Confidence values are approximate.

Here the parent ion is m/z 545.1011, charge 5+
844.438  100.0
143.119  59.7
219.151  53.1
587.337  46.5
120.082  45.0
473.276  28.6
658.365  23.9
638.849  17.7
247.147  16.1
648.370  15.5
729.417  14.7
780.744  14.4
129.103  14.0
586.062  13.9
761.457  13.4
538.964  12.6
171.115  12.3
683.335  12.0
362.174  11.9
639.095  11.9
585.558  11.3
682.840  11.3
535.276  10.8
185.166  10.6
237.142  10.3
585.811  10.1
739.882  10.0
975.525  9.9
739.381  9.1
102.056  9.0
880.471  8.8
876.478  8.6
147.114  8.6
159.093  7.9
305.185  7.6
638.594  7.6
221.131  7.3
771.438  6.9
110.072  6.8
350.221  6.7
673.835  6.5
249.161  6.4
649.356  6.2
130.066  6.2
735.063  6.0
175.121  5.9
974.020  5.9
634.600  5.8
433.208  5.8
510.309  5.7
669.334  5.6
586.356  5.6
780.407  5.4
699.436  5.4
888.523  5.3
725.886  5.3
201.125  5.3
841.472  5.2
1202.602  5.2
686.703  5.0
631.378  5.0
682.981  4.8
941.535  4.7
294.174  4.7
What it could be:
1. GIVIHGAQWGDEGKGKIVDLLTESAK (prob. 90%)
Mods: none; Monoisotopic mass: 2720.4497 Da; Error: +7.1 ppm; Explained intensity: 26%; Observed mass: 2720.469 Da; Stretches of unproven order: G1-I2, V3-I4, H5-Q8, G10-I17, T22-E23, S24-A25
Explained peaks: 147.114 (y1+); 305.185 (y3+); 535.276 (y5+); 648.370 (y6+); 761.457 (y7+); 876.478 (y8+); 975.525 (y9+); 880.471 (y17++); 649.356 (y18+++); 780.407 (y22+++); 171.115 (b2+); 129.103 (y1-H2O+); 201.125 (y2-NH3+); 143.119 (a2+); 102.056 (imm. E); 110.072 (imm. H); 159.093 (imm. W); 780.744 (y22+++ 13C)

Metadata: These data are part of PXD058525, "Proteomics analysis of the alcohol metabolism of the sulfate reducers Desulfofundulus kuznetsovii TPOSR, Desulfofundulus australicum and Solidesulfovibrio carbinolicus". The proteins underwent trypsin digestion. Precursors were fragmented using HCD; instrument: Orbitrap Exploris 480.